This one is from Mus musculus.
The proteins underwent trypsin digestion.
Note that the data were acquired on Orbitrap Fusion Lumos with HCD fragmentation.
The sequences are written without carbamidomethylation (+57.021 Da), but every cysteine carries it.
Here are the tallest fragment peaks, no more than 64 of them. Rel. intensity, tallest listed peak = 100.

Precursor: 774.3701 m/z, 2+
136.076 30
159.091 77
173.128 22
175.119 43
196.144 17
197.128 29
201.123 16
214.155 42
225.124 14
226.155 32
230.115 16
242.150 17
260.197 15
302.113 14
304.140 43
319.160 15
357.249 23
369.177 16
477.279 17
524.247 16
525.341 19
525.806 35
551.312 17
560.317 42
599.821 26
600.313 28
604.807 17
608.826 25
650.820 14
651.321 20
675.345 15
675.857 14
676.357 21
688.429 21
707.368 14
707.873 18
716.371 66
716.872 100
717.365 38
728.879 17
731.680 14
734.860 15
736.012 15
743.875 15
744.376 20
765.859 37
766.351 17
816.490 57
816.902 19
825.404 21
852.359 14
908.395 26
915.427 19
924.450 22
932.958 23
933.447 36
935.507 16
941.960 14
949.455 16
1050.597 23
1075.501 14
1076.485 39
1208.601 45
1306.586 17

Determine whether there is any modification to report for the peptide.
Yes, report phosphorylation on S10.

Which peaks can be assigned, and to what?
260.197 = y2 +KI | 357.249 = y3 +P | 524.247 = y4 +S(ph) | 1306.586 = y11 | 242.150 = b2 +QL | 525.341 = y5-H3PO4 | 935.507 = y8-H3PO4 | 1208.601 = y11-H3PO4 | 604.807 = y11-H3PO4 2+ | 225.124 = b2-NH3 | 369.177 = b4-NH3 | 908.395 = b8-NH3 | 214.155 = a2 | 765.859 = precursor-NH3 2+

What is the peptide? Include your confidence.
QLGSECLHVS(ph)PKI - confident, 99%

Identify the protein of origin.
Acyl-coenzyme A thioesterase 1 (Acot1, O55137), residues 407 to 419.

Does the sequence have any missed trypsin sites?
1 left uncut: after K12.

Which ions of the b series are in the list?
b2.